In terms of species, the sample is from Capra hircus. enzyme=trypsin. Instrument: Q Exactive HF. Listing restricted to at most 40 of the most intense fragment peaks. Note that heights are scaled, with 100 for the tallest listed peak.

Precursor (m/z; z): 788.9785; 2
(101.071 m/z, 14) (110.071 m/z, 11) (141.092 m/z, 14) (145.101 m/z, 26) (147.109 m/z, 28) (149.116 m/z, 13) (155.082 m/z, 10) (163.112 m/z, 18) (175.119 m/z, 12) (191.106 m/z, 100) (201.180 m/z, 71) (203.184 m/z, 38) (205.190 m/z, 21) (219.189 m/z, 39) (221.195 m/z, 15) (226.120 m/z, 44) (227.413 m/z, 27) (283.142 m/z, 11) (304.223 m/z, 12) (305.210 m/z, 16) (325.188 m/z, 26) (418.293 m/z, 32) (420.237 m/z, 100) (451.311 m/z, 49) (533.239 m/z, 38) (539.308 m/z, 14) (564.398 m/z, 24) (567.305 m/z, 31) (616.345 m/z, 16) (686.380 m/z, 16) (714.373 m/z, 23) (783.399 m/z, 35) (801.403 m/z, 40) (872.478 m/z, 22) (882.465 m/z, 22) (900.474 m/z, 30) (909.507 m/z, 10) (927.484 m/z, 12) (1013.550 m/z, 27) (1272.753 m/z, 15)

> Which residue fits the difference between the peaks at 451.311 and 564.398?
The step is 113.087; leucine or isoleucine (L/I) has residue mass 113.084 and matches it.

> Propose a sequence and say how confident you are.
(+304.21)-DFFSVILK(+304.21) (confidence 0.99)

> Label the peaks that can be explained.
mz,ion
451.311,y(1)
564.398,y(2)
420.237,b(1)
567.305,b(2)
714.373,b(3)
801.403,b(4)
900.474,b(5)
1013.550,b(6)
783.399,b(4)-H2O
882.465,b(5)-H2O
539.308,a(2)
686.380,a(3)
872.478,a(5)
305.210,tag ion

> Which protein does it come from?
Glutathione S-transferase kappa 1 (TMEM139, A0A8C2NEZ5), residues 117 to 124; number of other genes with the same peptide: 1.